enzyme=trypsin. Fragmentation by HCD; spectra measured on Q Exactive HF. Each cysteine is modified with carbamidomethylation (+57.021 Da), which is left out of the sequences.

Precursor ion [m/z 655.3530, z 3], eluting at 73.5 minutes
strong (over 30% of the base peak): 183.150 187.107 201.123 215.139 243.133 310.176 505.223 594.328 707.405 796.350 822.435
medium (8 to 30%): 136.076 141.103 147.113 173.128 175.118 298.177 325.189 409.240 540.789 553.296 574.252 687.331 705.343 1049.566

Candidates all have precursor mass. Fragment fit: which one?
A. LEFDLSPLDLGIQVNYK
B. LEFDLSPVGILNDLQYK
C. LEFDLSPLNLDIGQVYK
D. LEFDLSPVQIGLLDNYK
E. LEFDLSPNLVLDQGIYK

Best fit: C
The number of matched b and y ions is 6 for A, 5 for B, 10 for C, 6 for D and 5 for E.

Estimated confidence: 0.99
Identified fragments: 136.076 = immonium Y, 147.113 = y(1), 173.128 = internal LS-CO, 201.123 = internal LS, 215.139 = a(2), 243.133 = b(2), 298.177 = internal LSP, 310.176 = y(2), 325.189 = internal PLN, 409.240 = y(3), 505.223 = b(4), 553.296 = internal PLNLD, 594.328 = y(5), 687.331 = b(6)-H2O, 705.343 = b(6), 707.405 = y(6), 822.435 = y(7), 1049.566 = y(9)